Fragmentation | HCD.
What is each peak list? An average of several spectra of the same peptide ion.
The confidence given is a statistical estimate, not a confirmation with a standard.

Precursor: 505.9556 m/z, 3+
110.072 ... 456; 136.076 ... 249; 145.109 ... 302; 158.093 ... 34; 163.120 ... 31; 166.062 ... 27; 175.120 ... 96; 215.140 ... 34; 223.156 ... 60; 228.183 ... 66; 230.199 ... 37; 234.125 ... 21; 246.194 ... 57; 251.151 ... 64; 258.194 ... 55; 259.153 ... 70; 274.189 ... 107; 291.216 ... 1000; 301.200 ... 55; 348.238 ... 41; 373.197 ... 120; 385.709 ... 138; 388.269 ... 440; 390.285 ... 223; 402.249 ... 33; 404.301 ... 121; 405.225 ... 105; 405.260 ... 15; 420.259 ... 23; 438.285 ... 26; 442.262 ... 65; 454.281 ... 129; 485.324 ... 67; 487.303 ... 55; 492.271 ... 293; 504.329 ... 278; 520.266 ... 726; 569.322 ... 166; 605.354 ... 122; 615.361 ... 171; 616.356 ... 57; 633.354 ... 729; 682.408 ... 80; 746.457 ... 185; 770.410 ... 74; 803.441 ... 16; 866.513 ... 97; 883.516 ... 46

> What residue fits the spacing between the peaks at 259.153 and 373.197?
That is a gap of 114.044, so it matches asparagine (N) (residue mass 114.043).

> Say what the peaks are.
y1 +K[iTRAQ4plex] at 291.216, y2 +V at 390.285, y3 +N at 504.329, y5 +IE at 746.457, b1 +[iTRAQ4plex]-N at 259.153, b2 +N at 373.197, b3 +F at 520.266, b4 +I at 633.354, b5 +H at 770.410, b5^2 at 385.709, y1-17 at 274.189, y3-17 at 487.303, y4-18 at 615.361, a3 at 492.271, a4 at 605.354, int(IH-28) at 223.156, int(IH) at 251.151, H immonium at 110.072, intact tag at 145.109, y4-18+i at 616.356

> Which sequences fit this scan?
[iTRAQ4plex]-NNFIHIENVK[iTRAQ4plex]
Probability correct: 99%

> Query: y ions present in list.
y1, y2, y3 and y5.

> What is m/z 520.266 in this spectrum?
mz=520.266; ion=b3; description=the first 3 residues (NNF), charge 1+

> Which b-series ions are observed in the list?
b1, b2, b3, b4 and b5.